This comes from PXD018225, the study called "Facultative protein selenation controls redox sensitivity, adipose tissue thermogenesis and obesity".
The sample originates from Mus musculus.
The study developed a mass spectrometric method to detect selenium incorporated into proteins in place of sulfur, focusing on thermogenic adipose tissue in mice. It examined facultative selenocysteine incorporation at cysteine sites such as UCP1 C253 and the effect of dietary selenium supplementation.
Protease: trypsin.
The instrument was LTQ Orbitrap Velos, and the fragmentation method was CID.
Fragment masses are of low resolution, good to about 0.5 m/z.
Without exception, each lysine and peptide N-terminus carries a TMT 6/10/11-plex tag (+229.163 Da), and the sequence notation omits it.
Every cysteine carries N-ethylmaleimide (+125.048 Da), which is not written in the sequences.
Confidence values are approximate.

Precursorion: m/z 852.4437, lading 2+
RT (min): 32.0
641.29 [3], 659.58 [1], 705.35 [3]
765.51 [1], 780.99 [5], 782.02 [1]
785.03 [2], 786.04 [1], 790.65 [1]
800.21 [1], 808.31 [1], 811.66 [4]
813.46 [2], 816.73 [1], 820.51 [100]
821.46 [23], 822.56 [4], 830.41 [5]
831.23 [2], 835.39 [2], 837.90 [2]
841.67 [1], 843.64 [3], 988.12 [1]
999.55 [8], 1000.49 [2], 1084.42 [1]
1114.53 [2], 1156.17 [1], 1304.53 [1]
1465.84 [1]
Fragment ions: 999.55 -> y8 | 705.35 -> b4 | 843.64 -> prec-H2O++ | 1000.49 -> y8 isotope
Best match: M[+15.9949]NVDQAFHELVR, probability 0.90
Molecular formula: C71[13C]4H119N20[15N]O22S
Cleavages seen: 1 of 11
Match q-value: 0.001
Species: Mus musculus
Observed mass: 1702.873 Da